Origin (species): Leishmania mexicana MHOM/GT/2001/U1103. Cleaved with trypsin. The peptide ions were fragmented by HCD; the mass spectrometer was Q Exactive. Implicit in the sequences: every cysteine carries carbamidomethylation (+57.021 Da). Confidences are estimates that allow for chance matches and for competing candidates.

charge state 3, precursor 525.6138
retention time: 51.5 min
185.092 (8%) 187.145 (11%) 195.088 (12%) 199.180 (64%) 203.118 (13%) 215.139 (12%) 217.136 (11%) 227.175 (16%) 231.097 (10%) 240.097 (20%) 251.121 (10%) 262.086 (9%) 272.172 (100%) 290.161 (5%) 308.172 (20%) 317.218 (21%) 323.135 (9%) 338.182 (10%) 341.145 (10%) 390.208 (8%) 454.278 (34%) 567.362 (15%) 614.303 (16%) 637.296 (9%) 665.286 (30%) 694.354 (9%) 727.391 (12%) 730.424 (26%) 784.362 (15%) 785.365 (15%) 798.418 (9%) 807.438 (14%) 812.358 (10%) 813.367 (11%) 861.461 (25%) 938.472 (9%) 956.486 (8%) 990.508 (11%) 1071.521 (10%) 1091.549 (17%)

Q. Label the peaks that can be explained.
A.
317.218 y3 +GLK
454.278 y4 +H
567.362 y5 +L
730.424 y6 +Y
861.461 y7 +M
990.508 y8 +E
1091.549 y9 +T
227.175 b2 +LL
199.180 a2
308.172 LHG internal

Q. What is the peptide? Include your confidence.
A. LLEQTEMYLHGLK
Conf.: 99%
Alternative assignments: none

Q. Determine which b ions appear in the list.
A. b2.

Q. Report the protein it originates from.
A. Proteasome regulatory non-ATP-ase subunit,putative (LMXM_19_1120, E9AS63), residues 158 to 170.

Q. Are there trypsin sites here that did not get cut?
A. No, none.

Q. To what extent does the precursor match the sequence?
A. With a calculated m/z of 525.6131, the error comes to +1.4 ppm.